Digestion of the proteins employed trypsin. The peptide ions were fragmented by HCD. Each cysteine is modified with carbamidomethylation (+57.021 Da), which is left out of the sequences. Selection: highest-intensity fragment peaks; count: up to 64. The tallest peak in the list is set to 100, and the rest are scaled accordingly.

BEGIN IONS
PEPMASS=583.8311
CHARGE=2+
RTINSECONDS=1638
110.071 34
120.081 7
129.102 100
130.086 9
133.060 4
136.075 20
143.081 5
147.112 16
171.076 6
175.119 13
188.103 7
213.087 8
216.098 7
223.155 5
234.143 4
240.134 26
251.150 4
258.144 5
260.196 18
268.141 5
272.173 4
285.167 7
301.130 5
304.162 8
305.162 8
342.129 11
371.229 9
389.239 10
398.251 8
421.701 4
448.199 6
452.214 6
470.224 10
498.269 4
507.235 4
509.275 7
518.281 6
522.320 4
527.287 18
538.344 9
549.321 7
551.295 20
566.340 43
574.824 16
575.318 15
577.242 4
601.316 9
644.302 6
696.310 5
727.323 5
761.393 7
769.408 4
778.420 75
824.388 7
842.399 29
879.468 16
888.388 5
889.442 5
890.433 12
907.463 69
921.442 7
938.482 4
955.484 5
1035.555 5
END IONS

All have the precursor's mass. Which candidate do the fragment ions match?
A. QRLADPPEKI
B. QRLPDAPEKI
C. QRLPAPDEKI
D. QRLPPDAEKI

Result: C, QRLPAPDEKI. Matched b and y ions: 9 for A, 9 for B, 11 for C and 9 for D.

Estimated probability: 0.99
What each peak is: 213.087 -> int. PD, 240.134 -> int. EK-H2O, 258.144 -> int. EK, 260.196 -> y2+, 268.141 -> b2-NH3+, 285.167 -> b2+, 342.129 -> int. PDE, 371.229 -> y3-H2O+, 389.239 -> y3+, 398.251 -> b3+, 470.224 -> int. PDEK, 509.275 -> b9-H2O++, 518.281 -> b9++, 538.344 -> a5+, 566.340 -> b5+, 574.824 -> precursor-H2O++, 575.318 -> precursor-NH3++, 601.316 -> y5+, 761.393 -> b7-NH3+, 769.408 -> y7+, 778.420 -> b7+, 879.468 -> a8+, 890.433 -> b8-NH3+, 907.463 -> b8+, 1035.555 -> b9+